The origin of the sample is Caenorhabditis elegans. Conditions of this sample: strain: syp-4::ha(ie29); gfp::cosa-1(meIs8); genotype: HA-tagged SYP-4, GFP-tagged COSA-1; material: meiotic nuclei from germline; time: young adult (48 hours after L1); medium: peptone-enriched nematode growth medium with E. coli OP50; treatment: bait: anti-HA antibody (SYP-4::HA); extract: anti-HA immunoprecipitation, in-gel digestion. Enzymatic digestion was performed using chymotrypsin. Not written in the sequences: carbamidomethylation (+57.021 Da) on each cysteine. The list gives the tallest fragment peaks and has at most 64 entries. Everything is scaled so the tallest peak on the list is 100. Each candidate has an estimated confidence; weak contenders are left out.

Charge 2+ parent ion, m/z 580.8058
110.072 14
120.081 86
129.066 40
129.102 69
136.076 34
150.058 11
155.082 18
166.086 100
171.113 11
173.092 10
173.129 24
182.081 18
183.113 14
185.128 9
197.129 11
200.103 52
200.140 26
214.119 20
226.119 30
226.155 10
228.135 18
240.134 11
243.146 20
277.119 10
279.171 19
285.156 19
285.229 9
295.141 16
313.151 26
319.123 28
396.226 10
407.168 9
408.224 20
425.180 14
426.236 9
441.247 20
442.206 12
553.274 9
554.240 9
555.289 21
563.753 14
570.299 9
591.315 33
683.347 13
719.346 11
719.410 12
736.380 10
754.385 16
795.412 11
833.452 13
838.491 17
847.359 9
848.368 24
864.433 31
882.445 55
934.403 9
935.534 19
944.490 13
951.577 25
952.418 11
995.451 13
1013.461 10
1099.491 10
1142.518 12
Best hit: GAAQNKPAGSIF
Est. probability: 99%
Mods: none
Matched intensity: 47%
Backbone bonds with an ion: 8 of 11
Measured neutral mass: 1159.597 Da
Stretches of unproven order: G1-A2, P7-G9
Ion assignments:
110.072 14 unassigned
120.081 86 Imm-F
129.066 40 b2
129.102 69 unassigned
136.076 34 unassigned
150.058 11 unassigned
155.082 18 unassigned
166.086 100 y1
171.113 11 unassigned
173.092 10 unassigned
173.129 24 unassigned
182.081 18 unassigned
183.113 14 unassigned
185.128 9 unassigned
197.129 11 unassigned
200.103 52 b3
200.140 26 unassigned
214.119 20 unassigned
226.119 30 internal PAG
226.155 10 internal KP
228.135 18 unassigned
240.134 11 unassigned
243.146 20 internal NK
277.119 10 unassigned
279.171 19 y2
285.156 19 unassigned
285.229 9 unassigned
295.141 16 unassigned
313.151 26 internal PAGS
319.123 28 unassigned
396.226 10 unassigned
407.168 9 unassigned
408.224 20 y8-H2O^2
425.180 14 b5-NH3
426.236 9 internal PAGSI
441.247 20 unassigned
442.206 12 b5
553.274 9 b6-NH3
554.240 9 unassigned
555.289 21 unassigned
563.753 14 unassigned
570.299 9 b6
591.315 33 y6
683.347 13 unassigned
719.346 11 unassigned
719.410 12 y7
736.380 10 unassigned
754.385 16 unassigned
795.412 11 b9
833.452 13 y8
838.491 17 unassigned
847.359 9 unassigned
848.368 24 unassigned
864.433 31 b10-H2O
882.445 55 b10
934.403 9 unassigned
935.534 19 unassigned
944.490 13 y9-NH3
951.577 25 unassigned
952.418 11 unassigned
995.451 13 unassigned
1013.461 10 unassigned
1099.491 10 unassigned
1142.518 12 unassigned